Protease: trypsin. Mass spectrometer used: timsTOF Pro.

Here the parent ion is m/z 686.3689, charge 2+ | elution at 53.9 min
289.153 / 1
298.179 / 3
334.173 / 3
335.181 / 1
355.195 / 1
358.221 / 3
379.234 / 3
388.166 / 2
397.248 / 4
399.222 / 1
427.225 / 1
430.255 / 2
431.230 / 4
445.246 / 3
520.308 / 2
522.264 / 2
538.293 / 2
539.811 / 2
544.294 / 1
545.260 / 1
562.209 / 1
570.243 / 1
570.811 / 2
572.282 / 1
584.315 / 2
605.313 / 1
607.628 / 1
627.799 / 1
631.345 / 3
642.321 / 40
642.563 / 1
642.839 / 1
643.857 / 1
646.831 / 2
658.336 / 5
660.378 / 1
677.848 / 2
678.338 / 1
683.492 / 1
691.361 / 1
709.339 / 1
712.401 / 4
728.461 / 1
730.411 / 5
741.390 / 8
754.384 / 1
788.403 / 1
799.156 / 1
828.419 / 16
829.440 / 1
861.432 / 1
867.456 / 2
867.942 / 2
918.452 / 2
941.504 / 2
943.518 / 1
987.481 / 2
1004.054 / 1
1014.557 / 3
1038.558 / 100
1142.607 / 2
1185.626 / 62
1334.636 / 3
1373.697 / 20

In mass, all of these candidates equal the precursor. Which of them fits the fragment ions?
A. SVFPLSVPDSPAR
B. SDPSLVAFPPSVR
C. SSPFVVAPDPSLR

Pick A, SVFPLSVPDSPAR.

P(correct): 99%
Assignments:
ion	m/z
y5	545.260
y6 +P	642.321
y7 +V	741.390
y8 +S	828.419
y9 +L	941.504
y10 +P	1038.558
y11 +F	1185.626
b3 +SVF	334.173
b4 +P	431.230
b6 +LS	631.345
b7 +V	730.411
y11-H2O^2	584.315
b7-H2O	712.401
p-NH3^2	677.848
int(PLSV)	397.248
int(FPLS)	445.246